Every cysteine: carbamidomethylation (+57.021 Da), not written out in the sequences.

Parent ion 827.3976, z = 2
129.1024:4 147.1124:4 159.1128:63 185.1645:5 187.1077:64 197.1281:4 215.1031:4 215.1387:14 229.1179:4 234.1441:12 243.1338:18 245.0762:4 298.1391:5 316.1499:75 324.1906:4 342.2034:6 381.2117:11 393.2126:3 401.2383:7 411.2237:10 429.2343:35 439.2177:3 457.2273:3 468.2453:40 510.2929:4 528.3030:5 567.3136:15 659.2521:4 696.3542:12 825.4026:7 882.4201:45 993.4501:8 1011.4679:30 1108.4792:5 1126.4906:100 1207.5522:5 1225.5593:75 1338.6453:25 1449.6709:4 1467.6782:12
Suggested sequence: SVELVDEGEEVSFSK
Estimated confidence: near certain
Modified residues: none | Elemental formula: C71H112N16O29 | Error: +1.5 ppm | Intensity explained: 97% | Cleavages seen: 13 of 14 | Source protein: Coatomer subunit delta (SMACR_01924, A0A8S8ZHH7) | Protein positions: 487-501 | Taxon: Sordaria macrospora | Observed mass: 1652.781 Da
Interpreted peaks: 129.1024 = y1-H2O, 147.1124 = y1, 159.1128 = a2, 187.1077 = b2, 215.1031 = int VD, 215.1387 = int EL-CO, 229.1179 = int VE, 234.1441 = y2, 243.1338 = int EL, 245.0762 = int DE, 298.1391 = b3-H2O, 316.1499 = b3, 324.1906 = int VEL-H2O, 342.2034 = int VEL, 381.2117 = y3, 401.2383 = a4, 411.2237 = b4-H2O, 429.2343 = b4, 457.2273 = int ELVD, 468.2453 = y4, 510.2929 = b5-H2O, 528.3030 = b5, 567.3136 = y5, 696.3542 = y6, 825.4026 = y7, 882.4201 = y8, 993.4501 = y9-H2O, 1011.4679 = y9, 1108.4792 = y10-H2O, 1126.4906 = y10, 1207.5522 = y11-H2O, 1225.5593 = y11, 1338.6453 = y12, 1449.6709 = y13-H2O, 1467.6782 = y13

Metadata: Sample organism: Sordaria macrospora. Proteogenomics study refining the genome annotation of the model fungus Sordaria macrospora by combining database searches, six-frame translation and de novo peptide sequencing. Wild-type mycelium was grown in different media (BMM, CM, SWG) and for different times (2 to 7 days) to cover developmental and physiological states, including detection of A-to-I RNA editing events. Conditions of this sample: strain: R19027 (wild type); genotype: wild type; genome: PRJNA391581; material: mycelium; time: 7 days; medium: BMM liquid medium; method: trypsin digestion, pH 8. Cleaved with trypsin.